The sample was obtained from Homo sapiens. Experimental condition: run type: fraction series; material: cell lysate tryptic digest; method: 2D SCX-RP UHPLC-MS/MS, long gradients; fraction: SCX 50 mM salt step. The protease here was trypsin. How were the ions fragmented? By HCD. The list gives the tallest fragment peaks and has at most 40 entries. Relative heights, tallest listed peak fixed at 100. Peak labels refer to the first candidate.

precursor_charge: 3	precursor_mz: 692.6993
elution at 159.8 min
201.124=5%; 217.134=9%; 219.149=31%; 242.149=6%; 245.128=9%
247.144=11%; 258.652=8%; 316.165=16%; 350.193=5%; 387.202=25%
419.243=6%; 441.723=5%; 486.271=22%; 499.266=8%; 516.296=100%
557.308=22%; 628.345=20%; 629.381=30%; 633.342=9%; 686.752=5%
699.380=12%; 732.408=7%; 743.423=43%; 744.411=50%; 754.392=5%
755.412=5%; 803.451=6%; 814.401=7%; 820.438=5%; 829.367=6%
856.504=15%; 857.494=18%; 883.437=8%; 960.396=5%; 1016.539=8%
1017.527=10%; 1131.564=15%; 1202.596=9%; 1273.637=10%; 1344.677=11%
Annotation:
y4: 516.30
y6: 743.42
a2: 219.15
y5: 629.38
int PFAA: 387.20
int PFAAV: 486.27
int PFAAVA: 557.31
int PFA: 316.17
y7: 856.50
y9: 1131.56
y12: 1344.68
b2: 247.14
y11: 1273.64
int PF: 245.13
b6: 633.34
y10: 1202.60
int PF-CO: 217.13
y8: 1016.54
y4++: 258.65
y4-NH3: 499.27
b7: 732.41
b8: 803.45
int AAV: 242.15
y3: 419.24
Candidates:
1. FVPFAAVAAAN[Deamidated]C[Carbamidomethyl]INIPLMR (0.65)
2. FVPFAAVAAANC[Carbamidomethyl]IN[Deamidated]IPLMR (0.35)
Positional isomers that this scan does not fully resolve.